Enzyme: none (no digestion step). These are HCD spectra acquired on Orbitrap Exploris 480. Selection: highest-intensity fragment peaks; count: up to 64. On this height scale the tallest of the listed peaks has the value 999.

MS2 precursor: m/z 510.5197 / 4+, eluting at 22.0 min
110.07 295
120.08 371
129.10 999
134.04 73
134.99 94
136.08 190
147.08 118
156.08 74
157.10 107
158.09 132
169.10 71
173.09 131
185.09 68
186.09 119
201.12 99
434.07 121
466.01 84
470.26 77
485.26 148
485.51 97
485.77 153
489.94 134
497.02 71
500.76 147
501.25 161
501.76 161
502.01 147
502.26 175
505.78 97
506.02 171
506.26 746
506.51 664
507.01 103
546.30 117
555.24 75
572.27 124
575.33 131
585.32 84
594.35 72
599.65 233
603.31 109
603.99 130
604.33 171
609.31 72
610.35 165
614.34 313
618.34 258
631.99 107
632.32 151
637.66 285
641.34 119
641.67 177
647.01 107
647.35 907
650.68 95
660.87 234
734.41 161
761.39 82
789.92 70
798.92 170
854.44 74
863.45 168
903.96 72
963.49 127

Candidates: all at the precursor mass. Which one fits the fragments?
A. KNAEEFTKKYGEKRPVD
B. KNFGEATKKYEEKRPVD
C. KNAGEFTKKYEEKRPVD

A = KNAEEFTKKYGEKRPVD. b and y ions matched: 12 for A, 4 for B and 5 for C.

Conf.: 99%
Ions assigned: 506.26 (parent-NH3++++) | 506.51 (parent-NH3++++ M+1) | 120.08 (immonium F) | 637.66 (y16+++) | 660.87 (y11++) | 599.65 (y15+++) | 136.08 (immonium Y) | 506.02 (parent-H2O++++) | 798.92 (y13++) | 863.45 (y14++) | 610.35 (y10++) | 734.41 (y12++) | 489.94 (y12+++) | 963.49 (y8+) | 572.27 (b5+) | 546.30 (y9++) | 555.24 (b5-NH3+) | 854.44 (y14-H2O++) | 134.04 (y1+) | 789.92 (y13-H2O++)